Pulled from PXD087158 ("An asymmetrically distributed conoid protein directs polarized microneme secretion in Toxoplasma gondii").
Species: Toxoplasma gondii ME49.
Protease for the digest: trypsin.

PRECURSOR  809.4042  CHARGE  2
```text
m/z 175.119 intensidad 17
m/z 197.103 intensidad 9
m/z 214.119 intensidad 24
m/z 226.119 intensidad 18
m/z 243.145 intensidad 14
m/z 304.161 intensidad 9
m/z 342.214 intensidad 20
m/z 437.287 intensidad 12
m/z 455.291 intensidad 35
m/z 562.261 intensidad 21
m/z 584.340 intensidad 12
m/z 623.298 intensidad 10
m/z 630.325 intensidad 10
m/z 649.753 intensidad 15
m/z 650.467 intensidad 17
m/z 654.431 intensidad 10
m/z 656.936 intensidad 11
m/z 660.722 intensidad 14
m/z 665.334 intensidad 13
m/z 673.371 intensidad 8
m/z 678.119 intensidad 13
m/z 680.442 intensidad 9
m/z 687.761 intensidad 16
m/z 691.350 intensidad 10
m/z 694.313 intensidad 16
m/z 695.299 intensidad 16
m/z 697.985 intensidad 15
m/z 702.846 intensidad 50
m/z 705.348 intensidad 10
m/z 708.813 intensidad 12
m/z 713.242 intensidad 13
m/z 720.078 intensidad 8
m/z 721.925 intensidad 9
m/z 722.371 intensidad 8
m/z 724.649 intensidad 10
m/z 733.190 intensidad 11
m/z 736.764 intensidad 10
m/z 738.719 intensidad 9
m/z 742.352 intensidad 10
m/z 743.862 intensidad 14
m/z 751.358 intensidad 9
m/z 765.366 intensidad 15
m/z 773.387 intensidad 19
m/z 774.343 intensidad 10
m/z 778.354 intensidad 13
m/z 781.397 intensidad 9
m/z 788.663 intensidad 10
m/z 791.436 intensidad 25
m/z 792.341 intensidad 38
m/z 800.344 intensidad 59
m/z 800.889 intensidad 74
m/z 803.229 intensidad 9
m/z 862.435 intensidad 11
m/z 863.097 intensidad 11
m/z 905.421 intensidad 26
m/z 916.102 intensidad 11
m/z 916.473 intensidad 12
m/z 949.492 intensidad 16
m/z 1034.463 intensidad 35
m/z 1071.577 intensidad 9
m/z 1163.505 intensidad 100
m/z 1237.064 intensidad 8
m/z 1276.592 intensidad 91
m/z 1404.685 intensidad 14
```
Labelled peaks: [(1163.505, "y9"), (1276.592, "y10"), (800.889, "precursor-NH3 2+"), (702.846, "y11 2+"), (792.341, "y6"), (1034.463, "y8"), (905.421, "y7"), (214.119, "b2"), (342.214, "b3"), (175.119, "y1"), (1404.685, "y11"), (243.145, "int(NK)"), (437.287, "b4-H2O"), (584.340, "b5"), (751.358, "y12-NH3 2+"), (304.161, "y2")]
Hits:
1. VNKIEELTEEEER 0.99
Mods: none; Species: Toxoplasma gondii; Observed mass: 1616.794 Da